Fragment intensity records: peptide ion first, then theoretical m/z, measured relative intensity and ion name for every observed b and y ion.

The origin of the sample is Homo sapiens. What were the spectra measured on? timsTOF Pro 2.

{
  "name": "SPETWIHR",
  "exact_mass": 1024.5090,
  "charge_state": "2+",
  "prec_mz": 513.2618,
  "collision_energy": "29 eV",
  "mz": [938.484, 841.432, 712.389, 611.341, 425.262, 415.182],
  "int": [29, 100, 55, 33, 34, 26],
  "ion": ["y(7)", "y(6)", "y(5)", "y(4)", "y(3)", "b(4)"]
}

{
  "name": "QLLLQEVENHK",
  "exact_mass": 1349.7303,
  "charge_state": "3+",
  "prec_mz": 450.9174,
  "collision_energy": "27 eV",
  "mz": [996.511, 883.427, 755.368, 725.419, 626.326, 527.257, 468.318, 398.215, 284.172, 242.150],
  "int": [49, 44, 100, 40, 11, 57, 94, 55, 67, 65],
  "ion": ["y(8)", "y(7)", "y(6)", "b(6)", "y(5)", "y(4)", "b(4)", "y(3)", "y(2)", "b(2)"]
}

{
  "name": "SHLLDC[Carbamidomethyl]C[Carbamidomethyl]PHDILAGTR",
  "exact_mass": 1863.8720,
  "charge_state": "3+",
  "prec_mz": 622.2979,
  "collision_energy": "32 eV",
  "mz": [1139.563, 979.532, 886.355, 882.479, 820.898, 764.356, 745.420, 731.334, 726.324, 707.814, 650.300, 630.393, 618.250, 566.293, 517.309, 490.270, 451.266, 441.743, 404.225, 338.182, 333.188],
  "int": [24, 31, 14, 56, 100, 82, 74, 41, 16, 47, 73, 40, 52, 32, 39, 39, 70, 51, 14, 80, 38],
  "ion": ["y(10)", "y(9)", "b(7)", "y(8)", "y(14)^2", "y(13)^2", "y(7)", "b(12)^2", "b(6)", "y(12)^2", "y(11)^2", "y(6)", "b(10)^2", "b(5)", "y(5)", "y(9)^2", "b(4)", "y(8)^2", "y(4)", "b(3)", "y(3)"]
}

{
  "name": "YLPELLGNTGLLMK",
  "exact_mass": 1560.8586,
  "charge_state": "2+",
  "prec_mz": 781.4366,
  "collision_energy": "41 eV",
  "mz": [1285.718, 1188.666, 1059.623, 946.539, 900.483, 833.455, 786.440, 776.433, 662.391, 616.334, 561.343, 503.250, 391.237, 278.153],
  "int": [86, 45, 49, 100, 54, 56, 18, 41, 40, 59, 46, 43, 73, 87],
  "ion": ["y(12)", "y(11)", "y(10)", "y(9)", "b(8)", "y(8)", "b(7)", "y(7)", "y(6)", "b(5)", "y(5)", "b(4)", "y(3)", "y(2)"]
}

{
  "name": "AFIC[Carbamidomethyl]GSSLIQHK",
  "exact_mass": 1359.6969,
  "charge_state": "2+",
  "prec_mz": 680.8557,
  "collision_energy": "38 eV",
  "mz": [1142.599, 1029.515, 869.484, 725.430, 549.249, 525.314, 412.230, 332.197, 284.172],
  "int": [41, 41, 100, 29, 77, 38, 64, 6, 71],
  "ion": ["y(10)", "y(9)", "y(8)", "y(6)", "b(5)", "y(4)", "y(3)", "b(3)", "y(2)"]
}

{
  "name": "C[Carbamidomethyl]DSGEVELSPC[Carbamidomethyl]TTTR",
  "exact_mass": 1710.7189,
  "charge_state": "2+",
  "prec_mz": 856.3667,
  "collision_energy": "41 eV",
  "mz": [1349.637, 1163.573, 1064.504, 977.388, 935.461, 890.356, 822.377, 777.272, 735.345, 648.229, 549.161, 420.118, 377.214, 363.097],
  "int": [21, 10, 29, 51, 35, 37, 41, 30, 100, 22, 58, 47, 41, 58],
  "ion": ["y(12)", "y(10)", "y(9)", "b(9)", "y(8)", "b(8)", "y(7)", "b(7)", "y(6)", "b(6)", "b(5)", "b(4)", "y(3)", "b(3)"]
}

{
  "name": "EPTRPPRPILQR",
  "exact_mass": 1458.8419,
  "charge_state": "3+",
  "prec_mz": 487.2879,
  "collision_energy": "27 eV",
  "mz": [643.372, 626.398, 529.346, 488.806, 484.251, 440.280, 417.733, 416.262, 303.178],
  "int": [64, 81, 15, 100, 38, 66, 75, 59, 85],
  "ion": ["b(11)^2", "y(5)", "y(4)", "y(8)^2", "b(4)", "y(7)^2", "b(7)^2", "y(3)", "y(2)"]
}

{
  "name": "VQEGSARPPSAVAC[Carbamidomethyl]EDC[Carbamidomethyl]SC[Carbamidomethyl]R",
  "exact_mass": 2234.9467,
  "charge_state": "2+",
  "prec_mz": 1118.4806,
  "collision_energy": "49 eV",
  "mz": [1250.649, 986.312, 728.369, 697.239, 582.212, 357.177],
  "int": [46, 80, 45, 61, 100, 86],
  "ion": ["b(13)", "y(7)", "b(7)", "y(5)", "y(4)", "b(3)"]
}

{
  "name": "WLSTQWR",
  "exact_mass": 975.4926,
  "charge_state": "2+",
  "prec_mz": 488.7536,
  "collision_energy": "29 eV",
  "mz": [790.421, 677.337, 616.309, 590.305, 489.257, 361.198],
  "int": [63, 100, 26, 58, 32, 38],
  "ion": ["y(6)", "y(5)", "b(5)", "y(4)", "y(3)", "y(2)"]
}